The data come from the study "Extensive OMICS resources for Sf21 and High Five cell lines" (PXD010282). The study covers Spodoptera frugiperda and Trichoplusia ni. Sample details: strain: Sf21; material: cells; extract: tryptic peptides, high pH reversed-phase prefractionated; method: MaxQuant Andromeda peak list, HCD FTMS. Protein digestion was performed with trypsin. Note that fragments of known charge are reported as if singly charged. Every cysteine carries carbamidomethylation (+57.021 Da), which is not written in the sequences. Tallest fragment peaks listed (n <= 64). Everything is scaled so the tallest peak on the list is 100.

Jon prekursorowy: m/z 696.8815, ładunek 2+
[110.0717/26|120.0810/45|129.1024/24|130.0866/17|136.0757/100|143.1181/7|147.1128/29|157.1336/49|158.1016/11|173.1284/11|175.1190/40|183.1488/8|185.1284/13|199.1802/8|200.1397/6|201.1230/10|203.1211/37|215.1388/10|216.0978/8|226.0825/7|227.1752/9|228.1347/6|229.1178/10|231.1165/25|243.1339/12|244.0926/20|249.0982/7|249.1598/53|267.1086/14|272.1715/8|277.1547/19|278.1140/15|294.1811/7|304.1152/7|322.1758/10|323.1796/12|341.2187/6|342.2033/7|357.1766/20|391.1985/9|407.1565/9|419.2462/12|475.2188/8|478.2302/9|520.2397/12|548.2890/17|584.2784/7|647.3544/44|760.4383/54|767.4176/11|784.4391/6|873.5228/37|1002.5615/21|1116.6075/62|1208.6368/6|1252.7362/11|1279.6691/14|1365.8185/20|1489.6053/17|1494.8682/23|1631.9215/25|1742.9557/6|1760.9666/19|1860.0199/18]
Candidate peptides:
  IYNELIVELMR: near certain, 99%
Mods: none | Molecular formula: C63H105N15O18S | Error: +0.1 ppm | Intensity explained: 53% | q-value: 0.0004 | Neutral mass: 1391.748 Da | Order taken from the database: L9-M10
Peak assignments: 136.0757 (imm. Y) | 175.1190 (y1) | 199.1802 (internal LI-CO) | 201.1230 (internal VE-CO) | 215.1388 (internal EL-CO) | 216.0978 (internal NE-CO) | 226.0825 (internal NE-H2O) | 227.1752 (internal LI) | 229.1178 (internal VE) | 243.1339 (internal EL) | 244.0926 (internal NE) | 249.1598 (a2) | 277.1547 (b2) | 278.1140 (internal YN) | 342.2033 (internal IVE) | 357.1766 (internal NEL) | 391.1985 (b3) | 407.1565 (internal YNE) | 419.2462 (y3) | 520.2397 (b4) | 548.2890 (y4) | 647.3544 (y5) | 760.4383 (y6) | 873.5228 (y7) | 1002.5615 (y8) | 1116.6075 (y9) | 1279.6691 (y10)